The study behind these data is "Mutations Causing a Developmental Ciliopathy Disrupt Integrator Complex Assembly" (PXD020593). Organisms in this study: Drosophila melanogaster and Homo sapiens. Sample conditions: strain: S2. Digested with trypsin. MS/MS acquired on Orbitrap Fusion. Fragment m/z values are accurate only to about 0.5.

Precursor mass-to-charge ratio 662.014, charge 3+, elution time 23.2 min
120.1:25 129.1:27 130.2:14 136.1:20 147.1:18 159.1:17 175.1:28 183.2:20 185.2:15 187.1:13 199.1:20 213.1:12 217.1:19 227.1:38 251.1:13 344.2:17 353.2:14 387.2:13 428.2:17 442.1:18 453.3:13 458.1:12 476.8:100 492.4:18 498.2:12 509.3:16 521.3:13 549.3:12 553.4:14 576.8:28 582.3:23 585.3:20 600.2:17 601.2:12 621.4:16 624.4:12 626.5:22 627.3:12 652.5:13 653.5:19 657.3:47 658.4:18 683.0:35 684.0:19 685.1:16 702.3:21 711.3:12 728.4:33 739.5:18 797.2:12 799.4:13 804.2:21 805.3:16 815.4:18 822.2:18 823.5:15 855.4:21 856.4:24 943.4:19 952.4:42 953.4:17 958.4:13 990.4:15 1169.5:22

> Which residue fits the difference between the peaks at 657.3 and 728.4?
The residue matching the gap of 71.1 is alanine (A), residue mass 71.0.

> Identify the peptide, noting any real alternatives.
MLSGANQLPESGAAGNVVIR (confidence 0.99)

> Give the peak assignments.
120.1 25 none
129.1 27 none
130.2 14 none
136.1 20 none
147.1 18 none
159.1 17 none
175.1 28 y1
183.2 20 none
185.2 15 none
187.1 13 none
199.1 20 none
213.1 12 none
217.1 19 a2
227.1 38 b2-H2O
251.1 13 none
344.2 17 none
353.2 14 none
387.2 13 y3
428.2 17 none
442.1 18 b5-H2O
453.3 13 none
458.1 12 none
476.8 100 none
492.4 18 none
498.2 12 none
509.3 16 none
521.3 13 b10^2+
549.3 12 none
553.4 14 none
576.8 28 none
582.3 23 y5-H2O
585.3 20 y12^2+
600.2 17 y5
601.2 12 none
621.4 16 none
624.4 12 none
626.5 22 none
627.3 12 none
652.5 13 none
653.5 19 none
657.3 47 y6
658.4 18 y6 isotope
683.0 35 none
684.0 19 none
685.1 16 none
702.3 21 b7
711.3 12 y7-NH3
728.4 33 y7
739.5 18 none
797.2 12 none
799.4 13 y8
804.2 21 none
805.3 16 none
815.4 18 b8
822.2 18 none
823.5 15 none
855.4 21 none
856.4 24 y9
943.4 19 y10
952.4 42 none
953.4 17 none
958.4 13 none
990.4 15 none
1169.5 22 y12